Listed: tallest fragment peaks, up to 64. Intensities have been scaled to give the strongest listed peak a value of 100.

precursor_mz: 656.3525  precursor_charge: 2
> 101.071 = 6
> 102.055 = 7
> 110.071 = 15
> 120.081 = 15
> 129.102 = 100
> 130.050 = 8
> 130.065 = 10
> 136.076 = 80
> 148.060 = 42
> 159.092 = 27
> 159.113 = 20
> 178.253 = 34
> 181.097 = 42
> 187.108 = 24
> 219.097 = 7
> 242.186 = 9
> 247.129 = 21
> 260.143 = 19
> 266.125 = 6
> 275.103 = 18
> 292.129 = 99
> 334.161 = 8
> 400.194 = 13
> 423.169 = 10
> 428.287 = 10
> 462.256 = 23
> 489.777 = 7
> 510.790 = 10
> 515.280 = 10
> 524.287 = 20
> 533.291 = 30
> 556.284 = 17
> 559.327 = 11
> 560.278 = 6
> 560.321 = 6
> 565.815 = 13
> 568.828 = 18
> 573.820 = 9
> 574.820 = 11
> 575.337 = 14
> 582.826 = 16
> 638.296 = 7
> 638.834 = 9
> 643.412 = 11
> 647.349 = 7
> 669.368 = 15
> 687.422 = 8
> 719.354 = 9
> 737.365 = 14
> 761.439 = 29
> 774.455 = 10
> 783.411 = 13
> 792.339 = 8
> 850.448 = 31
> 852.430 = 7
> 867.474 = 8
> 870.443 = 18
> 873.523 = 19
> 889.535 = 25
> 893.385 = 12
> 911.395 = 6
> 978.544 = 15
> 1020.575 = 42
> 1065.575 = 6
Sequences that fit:
- YQMKSVLKSVE - confident
Chemical formula: C58H98N14O18S
Share of listed intensity explained: 60%
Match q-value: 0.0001
Order not shown by the fragments: none
Fragment assignments:
m/z 148.06: y1
m/z 247.13: y2
m/z 334.16: y3
m/z 462.26: y4
m/z 575.34: y5
m/z 761.44: y7
m/z 889.54: y8
m/z 1020.58: y9
m/z 510.79: y9^2+
m/z 574.82: y10^2+
m/z 292.13: b2
m/z 423.17: b3
m/z 638.30: b5
m/z 737.37: b6
m/z 850.45: b7
m/z 978.54: b8
m/z 489.78: b8^2+
m/z 1065.58: b9
m/z 533.29: b9^2+
m/z 582.83: b10^2+
m/z 130.05: y1-H2O
m/z 565.82: y10-H2O^2+
m/z 275.10: b2-NH3
m/z 719.35: b6-H2O
m/z 524.29: b9-H2O^2+
m/z 573.82: b10-H2O^2+
m/z 647.35: precursor-H2O^2+
m/z 159.11: int SV-CO
m/z 187.11: int SV
m/z 242.19: int LK
m/z 260.14: int MK
m/z 428.29: int KSVL
m/z 101.07: Imm-Q
m/z 102.06: Imm-E
m/z 136.08: Imm-Y

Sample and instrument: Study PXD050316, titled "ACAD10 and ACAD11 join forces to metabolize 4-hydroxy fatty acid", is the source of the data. The material is from Homo sapiens. Recorded for this sample: material: cell lysate affinity pull-down; extract: anti-HA pull-down. Enzymatic digestion was performed using Glu-C. Peptides were fragmented with HCD and the spectra were recorded on Orbitrap Fusion Lumos.